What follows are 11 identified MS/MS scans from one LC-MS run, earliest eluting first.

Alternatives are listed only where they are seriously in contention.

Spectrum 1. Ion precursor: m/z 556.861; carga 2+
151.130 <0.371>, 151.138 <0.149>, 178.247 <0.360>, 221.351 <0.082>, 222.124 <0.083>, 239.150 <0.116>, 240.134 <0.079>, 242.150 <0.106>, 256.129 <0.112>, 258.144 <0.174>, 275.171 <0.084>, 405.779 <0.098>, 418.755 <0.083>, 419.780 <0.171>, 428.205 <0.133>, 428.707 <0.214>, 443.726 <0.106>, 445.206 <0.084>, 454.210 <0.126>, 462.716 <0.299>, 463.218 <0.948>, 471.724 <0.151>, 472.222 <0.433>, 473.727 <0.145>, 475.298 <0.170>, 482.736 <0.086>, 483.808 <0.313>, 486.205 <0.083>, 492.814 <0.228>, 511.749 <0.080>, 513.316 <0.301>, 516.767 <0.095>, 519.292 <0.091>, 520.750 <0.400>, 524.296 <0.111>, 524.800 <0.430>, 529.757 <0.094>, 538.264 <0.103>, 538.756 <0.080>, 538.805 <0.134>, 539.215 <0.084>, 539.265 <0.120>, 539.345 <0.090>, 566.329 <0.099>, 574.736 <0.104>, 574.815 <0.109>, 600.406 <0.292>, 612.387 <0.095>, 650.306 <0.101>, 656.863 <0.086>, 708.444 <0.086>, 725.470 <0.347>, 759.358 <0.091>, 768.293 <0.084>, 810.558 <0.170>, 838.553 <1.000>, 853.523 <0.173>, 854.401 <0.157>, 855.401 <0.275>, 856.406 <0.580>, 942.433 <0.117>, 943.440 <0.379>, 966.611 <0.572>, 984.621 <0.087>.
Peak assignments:
275.17	y2 +QK
600.41	y5 +VLI
984.62	y8 +IRD
492.81	y8^2
513.32	b4
612.39	b5 +V
725.47	b6 +L
838.55	b7 +I
419.78	b7^2
966.61	b8 +Q
483.81	b8^2
258.14	y2-NH3
853.52	y7-H2O
708.44	b6-NH3
475.30	b8-NH3^2
810.56	a7
Suggested sequence: KIRDVLIQK
Certainty: high
PTMs: none | Bonds covered: 6 of 8 | Species: Homo sapiens | Neutral mass: 1111.707 Da

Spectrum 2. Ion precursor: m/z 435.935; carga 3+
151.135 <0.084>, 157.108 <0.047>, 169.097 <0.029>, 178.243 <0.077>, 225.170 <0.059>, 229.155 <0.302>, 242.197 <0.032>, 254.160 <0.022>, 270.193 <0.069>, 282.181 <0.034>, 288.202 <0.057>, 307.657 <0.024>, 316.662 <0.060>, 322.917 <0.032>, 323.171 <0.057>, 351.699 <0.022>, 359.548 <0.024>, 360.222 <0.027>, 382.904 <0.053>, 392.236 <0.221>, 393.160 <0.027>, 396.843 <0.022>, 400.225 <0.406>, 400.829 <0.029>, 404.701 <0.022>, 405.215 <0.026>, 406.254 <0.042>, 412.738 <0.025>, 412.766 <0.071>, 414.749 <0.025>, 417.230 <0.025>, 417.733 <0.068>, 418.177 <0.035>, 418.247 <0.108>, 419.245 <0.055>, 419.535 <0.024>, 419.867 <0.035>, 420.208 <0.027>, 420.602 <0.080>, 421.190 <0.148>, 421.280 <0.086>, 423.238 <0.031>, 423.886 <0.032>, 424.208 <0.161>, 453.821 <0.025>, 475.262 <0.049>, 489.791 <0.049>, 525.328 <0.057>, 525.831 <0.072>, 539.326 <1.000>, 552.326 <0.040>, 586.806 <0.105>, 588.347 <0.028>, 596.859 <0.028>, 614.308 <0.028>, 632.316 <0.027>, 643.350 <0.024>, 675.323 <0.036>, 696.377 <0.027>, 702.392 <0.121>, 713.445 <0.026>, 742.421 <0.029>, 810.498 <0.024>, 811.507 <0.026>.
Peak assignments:
229.16	y2 +PL
254.16	b2 +RP
489.79	b8^2
539.33	b9^2 +V
Suggested sequence: RPFRKHGVVPL
Certainty: fairly high
PTMs: none | Bonds covered: 3 of 10 | Species: Homo sapiens | Neutral mass: 1304.783 Da

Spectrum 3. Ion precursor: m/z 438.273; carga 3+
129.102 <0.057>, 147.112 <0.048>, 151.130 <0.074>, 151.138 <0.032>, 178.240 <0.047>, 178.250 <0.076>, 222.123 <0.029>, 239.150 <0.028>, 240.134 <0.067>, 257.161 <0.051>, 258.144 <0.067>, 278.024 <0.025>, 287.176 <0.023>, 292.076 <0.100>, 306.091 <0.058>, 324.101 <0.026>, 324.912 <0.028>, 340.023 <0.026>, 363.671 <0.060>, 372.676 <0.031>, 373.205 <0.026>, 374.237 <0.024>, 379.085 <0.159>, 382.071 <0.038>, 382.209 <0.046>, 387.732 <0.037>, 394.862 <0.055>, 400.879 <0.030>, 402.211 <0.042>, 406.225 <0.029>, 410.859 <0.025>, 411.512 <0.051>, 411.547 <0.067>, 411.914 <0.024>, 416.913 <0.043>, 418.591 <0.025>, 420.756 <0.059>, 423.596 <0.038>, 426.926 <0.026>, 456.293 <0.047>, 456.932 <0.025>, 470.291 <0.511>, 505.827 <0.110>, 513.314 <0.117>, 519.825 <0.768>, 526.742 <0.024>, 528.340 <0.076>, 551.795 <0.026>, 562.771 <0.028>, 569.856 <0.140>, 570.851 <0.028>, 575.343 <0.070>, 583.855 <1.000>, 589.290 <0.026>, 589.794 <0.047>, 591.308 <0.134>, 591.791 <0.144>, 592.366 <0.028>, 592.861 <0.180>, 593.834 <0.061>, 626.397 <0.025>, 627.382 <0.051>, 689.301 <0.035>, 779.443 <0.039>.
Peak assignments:
147.11	y1 +K
374.24	y3 +VQ
420.76	b7^2
470.29	b8^2 +V
519.83	b9^2 +V
583.86	b10^2 +Q
129.10	y1-H2O
257.16	y2-H2O
258.14	y2-NH3
627.38	y6-H2O
513.31	y9-H2O^2
569.86	y10-H2O^2
575.34	b10-NH3^2
Suggested sequence: RIRELTAVVQK
Certainty: fairly high
PTMs: none | Bonds covered: 4 of 10 | Species: Homo sapiens | Neutral mass: 1311.797 Da

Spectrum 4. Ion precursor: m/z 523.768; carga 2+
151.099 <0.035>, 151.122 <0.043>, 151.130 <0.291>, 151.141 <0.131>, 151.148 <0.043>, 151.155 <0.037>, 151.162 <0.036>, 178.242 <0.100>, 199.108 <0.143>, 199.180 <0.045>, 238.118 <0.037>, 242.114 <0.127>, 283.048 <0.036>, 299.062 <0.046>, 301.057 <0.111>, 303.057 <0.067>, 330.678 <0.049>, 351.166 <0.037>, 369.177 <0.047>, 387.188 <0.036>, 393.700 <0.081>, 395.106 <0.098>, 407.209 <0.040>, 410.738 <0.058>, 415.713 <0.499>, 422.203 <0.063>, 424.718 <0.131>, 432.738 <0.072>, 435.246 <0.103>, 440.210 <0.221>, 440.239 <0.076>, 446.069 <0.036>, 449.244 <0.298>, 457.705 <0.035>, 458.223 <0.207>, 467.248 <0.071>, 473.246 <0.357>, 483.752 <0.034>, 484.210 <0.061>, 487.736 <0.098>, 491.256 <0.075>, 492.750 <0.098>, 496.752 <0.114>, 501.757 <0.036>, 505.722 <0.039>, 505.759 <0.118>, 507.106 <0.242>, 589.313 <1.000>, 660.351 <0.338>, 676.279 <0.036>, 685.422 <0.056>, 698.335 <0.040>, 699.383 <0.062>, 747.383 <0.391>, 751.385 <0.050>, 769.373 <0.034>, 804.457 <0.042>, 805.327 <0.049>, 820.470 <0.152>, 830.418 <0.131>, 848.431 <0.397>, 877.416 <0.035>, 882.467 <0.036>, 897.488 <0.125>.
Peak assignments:
589.31	y5
660.35	y6 +A
330.68	y6^2
747.38	y7 +S
848.43	y8 +T
424.72	y8^2
473.25	y9^2 +P
199.11	b2 +TP
387.19	b4 +TS
458.22	b5 +A
897.49	b9
449.24	b9^2
830.42	y8-H2O
415.71	y8-H2O^2
369.18	b4-H2O
440.21	b5-H2O
440.24	b9-H2O^2
Suggested sequence: TPTSAPRSVM
Certainty: high
PTMs: none | Bonds covered: 6 of 9 | Species: Homo sapiens | Neutral mass: 1045.521 Da

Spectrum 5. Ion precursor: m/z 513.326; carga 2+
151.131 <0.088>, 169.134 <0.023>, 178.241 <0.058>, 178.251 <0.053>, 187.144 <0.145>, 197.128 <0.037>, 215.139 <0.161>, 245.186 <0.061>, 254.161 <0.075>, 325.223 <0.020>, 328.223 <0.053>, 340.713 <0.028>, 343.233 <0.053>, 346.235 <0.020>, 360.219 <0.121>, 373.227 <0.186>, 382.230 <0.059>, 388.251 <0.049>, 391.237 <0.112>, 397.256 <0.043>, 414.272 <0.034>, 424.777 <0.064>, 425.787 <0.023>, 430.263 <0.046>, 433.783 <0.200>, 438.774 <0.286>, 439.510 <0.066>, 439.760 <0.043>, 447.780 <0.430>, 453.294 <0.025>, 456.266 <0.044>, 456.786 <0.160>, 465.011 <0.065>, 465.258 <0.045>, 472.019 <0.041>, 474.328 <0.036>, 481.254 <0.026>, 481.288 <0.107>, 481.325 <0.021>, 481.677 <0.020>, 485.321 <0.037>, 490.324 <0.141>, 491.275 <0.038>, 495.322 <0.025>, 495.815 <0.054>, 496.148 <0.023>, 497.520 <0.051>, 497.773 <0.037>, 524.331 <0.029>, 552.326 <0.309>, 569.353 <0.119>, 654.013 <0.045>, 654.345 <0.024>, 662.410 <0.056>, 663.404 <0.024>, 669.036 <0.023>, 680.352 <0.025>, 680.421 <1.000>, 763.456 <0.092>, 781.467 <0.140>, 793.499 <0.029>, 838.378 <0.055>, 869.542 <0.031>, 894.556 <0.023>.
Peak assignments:
245.19	y2 +LL
346.24	y3 +T
474.33	y4 +K
869.54	y8
254.16	b2 +RP
481.29	b4 +QV
552.33	b5 +A
680.42	b6 +K
340.71	b6^2
781.47	b7 +T
391.24	b7^2
894.56	b8 +L
447.78	b8^2
328.22	y3-H2O
662.41	b6-H2O
763.46	b7-H2O
382.23	b7-H2O^2
438.77	b8-H2O^2
453.29	a4
524.33	a5
187.14	int(TL-CO)
197.13	int(TL-H2O)
215.14	int(TL)
325.22	int(KTL-H2O)
343.23	int(KTL)
414.27	int(AKTL)
Suggested sequence: RPQVAKTLL
Certainty: high
PTMs: none | Bonds covered: 7 of 8 | Species: Homo sapiens | Neutral mass: 1024.637 Da

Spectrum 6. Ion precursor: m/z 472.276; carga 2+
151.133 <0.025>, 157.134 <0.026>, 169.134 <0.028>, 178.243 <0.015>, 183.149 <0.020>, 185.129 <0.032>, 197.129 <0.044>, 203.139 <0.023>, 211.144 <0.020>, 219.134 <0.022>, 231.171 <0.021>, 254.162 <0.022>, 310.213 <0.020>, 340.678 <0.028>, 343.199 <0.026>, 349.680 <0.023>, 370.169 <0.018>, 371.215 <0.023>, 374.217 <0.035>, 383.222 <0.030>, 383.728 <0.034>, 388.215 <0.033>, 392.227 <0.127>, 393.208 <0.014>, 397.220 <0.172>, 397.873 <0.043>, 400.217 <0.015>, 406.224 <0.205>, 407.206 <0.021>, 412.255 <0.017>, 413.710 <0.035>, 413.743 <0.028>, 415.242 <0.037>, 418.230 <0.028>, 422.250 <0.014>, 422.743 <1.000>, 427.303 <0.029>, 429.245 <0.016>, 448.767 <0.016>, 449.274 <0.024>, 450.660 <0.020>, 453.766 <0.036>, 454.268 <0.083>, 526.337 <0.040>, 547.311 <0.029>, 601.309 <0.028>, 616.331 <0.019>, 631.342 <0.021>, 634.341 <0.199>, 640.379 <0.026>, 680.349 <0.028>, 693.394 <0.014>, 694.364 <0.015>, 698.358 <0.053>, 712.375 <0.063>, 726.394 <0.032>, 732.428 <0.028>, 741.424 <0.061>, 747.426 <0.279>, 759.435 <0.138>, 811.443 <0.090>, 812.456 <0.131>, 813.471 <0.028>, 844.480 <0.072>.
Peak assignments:
203.14	y2 +AL
547.31	y5 +KSE
634.34	y6 +S
747.43	y7 +I
374.22	y7^2
844.48	y8 +P
422.74	y8^2
197.13	b2 +VP
310.21	b3 +I
371.22	b7^2
812.46	b8 +A
616.33	y6-H2O
413.74	y8-H2O^2
169.13	a2
183.15	int(PI-CO)
211.14	int(PI)
Suggested sequence: VPISKSEAL
Certainty: high
PTMs: none | Bonds covered: 6 of 8 | Species: Homo sapiens | Neutral mass: 942.537 Da
Further peaks fit a co-eluting peptide: AIKNVNTAL (2+, m/z 472.28): b2 185.13, y4 418.23, b5 526.34, y6 631.34, b6 640.38, b7 741.42, y7 759.44

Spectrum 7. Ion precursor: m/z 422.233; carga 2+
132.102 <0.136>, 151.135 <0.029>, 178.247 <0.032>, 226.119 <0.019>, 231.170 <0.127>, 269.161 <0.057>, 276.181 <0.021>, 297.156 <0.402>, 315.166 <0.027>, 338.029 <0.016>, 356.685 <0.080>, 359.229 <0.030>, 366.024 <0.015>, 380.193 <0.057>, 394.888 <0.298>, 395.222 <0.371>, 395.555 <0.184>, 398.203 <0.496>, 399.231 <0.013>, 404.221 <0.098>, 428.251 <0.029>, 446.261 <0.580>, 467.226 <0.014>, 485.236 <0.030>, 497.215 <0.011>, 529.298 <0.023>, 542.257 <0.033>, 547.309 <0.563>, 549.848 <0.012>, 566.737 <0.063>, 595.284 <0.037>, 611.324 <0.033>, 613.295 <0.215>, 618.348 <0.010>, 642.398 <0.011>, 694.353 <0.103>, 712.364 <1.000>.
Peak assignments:
132.10	y1 +L
231.17	y2 +V
359.23	y4 +GA
446.26	y5 +S
547.31	y6 +T
618.35	y7 +A
226.12	b3 +GPA
297.16	b4 +A
398.20	b5 +T
485.24	b6 +S
542.26	b7 +G
613.30	b8 +A
712.36	b9 +V
428.25	y5-H2O
529.30	y6-H2O
380.19	b5-H2O
467.23	b6-H2O
595.28	b8-H2O
694.35	b9-H2O
269.16	a4
315.17	int(SGAV)
Suggested sequence: GPAATSGAVL
Certainty: high
PTMs: none | Bonds covered: 7 of 9 | Species: Homo sapiens | Neutral mass: 842.451 Da

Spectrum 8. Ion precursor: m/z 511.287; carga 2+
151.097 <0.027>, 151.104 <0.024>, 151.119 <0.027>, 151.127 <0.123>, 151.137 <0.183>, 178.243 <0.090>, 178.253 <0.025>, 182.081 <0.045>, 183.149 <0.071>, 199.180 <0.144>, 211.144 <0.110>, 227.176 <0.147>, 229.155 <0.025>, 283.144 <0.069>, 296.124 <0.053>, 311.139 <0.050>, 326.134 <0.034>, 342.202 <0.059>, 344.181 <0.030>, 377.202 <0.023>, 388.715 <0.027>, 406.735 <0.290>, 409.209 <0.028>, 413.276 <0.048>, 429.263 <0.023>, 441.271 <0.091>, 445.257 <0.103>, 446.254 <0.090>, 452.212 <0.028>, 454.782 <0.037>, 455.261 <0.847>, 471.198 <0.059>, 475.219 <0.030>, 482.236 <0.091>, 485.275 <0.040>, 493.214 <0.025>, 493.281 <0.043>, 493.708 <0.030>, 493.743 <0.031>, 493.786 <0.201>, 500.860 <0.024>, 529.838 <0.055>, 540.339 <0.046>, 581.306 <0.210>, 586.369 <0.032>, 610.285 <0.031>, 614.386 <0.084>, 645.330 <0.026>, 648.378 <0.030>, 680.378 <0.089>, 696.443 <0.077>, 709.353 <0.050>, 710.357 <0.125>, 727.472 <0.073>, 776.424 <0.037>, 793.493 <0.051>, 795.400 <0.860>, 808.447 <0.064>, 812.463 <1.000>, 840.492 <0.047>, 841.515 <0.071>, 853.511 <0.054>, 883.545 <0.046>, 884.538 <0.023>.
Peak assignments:
182.08	y1 +Y
326.13	y3 +SG
482.24	y4 +R
581.31	y5 +V
680.38	y6 +V
795.40	y7 +D
227.18	b2 +II
342.20	b3 +D
441.27	b4 +V
540.34	b5 +V
696.44	b6 +R
840.49	b8 +SG
199.18	a2
413.28	a4
Suggested sequence: IIDVVRSGY
Certainty: high
PTMs: none | Bonds covered: 6 of 8 | Species: Homo sapiens | Neutral mass: 1020.559 Da

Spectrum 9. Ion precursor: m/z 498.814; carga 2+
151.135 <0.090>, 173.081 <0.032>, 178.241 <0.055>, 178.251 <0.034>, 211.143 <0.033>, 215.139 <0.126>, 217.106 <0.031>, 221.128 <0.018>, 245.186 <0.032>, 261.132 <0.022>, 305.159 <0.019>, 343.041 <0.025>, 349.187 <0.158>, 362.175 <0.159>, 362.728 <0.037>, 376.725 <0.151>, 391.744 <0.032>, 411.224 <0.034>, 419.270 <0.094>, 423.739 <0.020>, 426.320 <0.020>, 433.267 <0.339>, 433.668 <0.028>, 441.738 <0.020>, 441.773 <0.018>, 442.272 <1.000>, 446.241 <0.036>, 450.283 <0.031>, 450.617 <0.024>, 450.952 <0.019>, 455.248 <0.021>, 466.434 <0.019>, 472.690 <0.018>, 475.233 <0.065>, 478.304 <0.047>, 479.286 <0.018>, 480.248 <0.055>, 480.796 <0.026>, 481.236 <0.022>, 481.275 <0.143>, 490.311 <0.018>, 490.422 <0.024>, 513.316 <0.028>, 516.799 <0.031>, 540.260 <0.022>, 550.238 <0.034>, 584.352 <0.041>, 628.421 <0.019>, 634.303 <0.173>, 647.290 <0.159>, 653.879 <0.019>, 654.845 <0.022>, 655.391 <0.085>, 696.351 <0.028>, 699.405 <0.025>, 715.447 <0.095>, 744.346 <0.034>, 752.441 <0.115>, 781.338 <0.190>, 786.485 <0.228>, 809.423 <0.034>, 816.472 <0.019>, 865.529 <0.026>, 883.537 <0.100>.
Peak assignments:
245.19	y2 +LL
715.45	y6
786.49	y7 +A
883.54	y8 +P
442.27	y8^2
211.14	b2 +IP
752.44	b7
376.73	b7^2
865.53	b8 +L
433.27	b8^2
Suggested sequence: IPASNRLLL
Certainty: high
PTMs: none | Bonds covered: 5 of 8 | Species: Homo sapiens | Neutral mass: 995.613 Da
Further peaks fit a co-eluting peptide: GPPPPGMM[+15.9949]PV (2+, m/z 498.24): y2 215.14, b4 349.19, y3 362.18, b5 446.24, y5 550.24, b7 634.30, y6 647.29, y7 744.35, b8 781.34

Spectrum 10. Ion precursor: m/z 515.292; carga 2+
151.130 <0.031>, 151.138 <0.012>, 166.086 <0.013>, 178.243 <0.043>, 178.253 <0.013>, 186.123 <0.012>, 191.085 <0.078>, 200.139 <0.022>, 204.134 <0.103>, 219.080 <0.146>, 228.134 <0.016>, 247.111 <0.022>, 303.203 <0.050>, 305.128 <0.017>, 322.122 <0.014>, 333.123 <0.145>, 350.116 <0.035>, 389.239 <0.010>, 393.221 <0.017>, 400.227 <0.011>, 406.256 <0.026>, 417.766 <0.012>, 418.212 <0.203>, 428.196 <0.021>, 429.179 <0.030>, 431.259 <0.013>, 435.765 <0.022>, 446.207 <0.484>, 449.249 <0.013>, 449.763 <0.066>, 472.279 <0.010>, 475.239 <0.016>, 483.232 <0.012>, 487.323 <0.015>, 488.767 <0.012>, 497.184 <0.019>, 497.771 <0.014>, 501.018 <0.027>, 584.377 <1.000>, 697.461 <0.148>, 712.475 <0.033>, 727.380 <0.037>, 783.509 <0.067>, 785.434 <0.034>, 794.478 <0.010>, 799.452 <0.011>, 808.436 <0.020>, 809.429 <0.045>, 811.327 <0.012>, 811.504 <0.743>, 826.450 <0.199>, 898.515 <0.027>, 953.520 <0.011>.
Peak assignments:
204.13	y2 +GK
303.20	y3 +V
487.32	y5 +AL
584.38	y6 +P
697.46	y7 +I
811.50	y8 +N
406.26	y8^2
219.08	b2 +SM
333.12	b3 +N
446.21	b4 +I
727.38	b7 +PAL
826.45	b8 +V
186.12	y2-H2O
794.48	y8-NH3
428.20	b4-H2O
429.18	b4-NH3
808.44	b8-H2O
809.43	b8-NH3
191.09	a2
305.13	a3
418.21	a4
200.14	int(NI-CO)
228.13	int(NI)
Suggested sequence: SMNIPALVGK
Certainty: high
PTMs: none | Bonds covered: 6 of 9 | Neutral mass: 1028.569 Da
Further peaks fit a co-eluting peptide: VM[+15.9949]APRTLLL (2+, m/z 515.31): b2 247.11, y6 712.48, y7 783.51, b7 785.43, b8 898.52

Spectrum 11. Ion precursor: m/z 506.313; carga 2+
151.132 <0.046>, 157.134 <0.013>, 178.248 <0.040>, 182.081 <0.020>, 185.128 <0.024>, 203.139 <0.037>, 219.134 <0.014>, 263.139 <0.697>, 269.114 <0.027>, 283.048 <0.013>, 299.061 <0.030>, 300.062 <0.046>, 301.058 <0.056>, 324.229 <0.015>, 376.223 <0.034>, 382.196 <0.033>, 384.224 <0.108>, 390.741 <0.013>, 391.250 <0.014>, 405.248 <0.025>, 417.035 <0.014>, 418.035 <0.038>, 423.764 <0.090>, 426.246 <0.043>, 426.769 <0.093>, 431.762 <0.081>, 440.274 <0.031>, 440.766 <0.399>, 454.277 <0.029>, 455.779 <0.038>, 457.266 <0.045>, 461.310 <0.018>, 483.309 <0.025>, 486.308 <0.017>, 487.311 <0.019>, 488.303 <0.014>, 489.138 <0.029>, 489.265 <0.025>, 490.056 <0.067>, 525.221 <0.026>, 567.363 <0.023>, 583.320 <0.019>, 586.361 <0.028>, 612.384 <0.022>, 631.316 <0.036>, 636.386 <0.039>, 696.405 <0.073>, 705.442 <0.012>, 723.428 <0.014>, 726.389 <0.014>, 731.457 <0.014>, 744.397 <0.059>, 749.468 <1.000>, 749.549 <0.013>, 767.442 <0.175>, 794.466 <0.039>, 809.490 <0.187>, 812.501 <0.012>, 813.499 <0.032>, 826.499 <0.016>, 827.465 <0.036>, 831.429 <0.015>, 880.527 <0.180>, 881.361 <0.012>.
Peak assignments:
203.14	y2 +AL
567.36	b5
696.41	b6 +E
809.49	b7 +L
405.25	b7^2
880.53	b8 +A
440.77	b8^2
185.13	y2-H2O
431.76	b8-H2O^2
454.28	int(PRVT)
583.32	int(PRVTE)
Suggested sequence: LPRVTELAL
Certainty: high
PTMs: none | Bonds covered: 4 of 8 | Species: Homo sapiens | Neutral mass: 1010.611 Da

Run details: Material from Homo sapiens was analysed. A protease was not used on the sample before the peptides were measured. Fragmentation method: CID.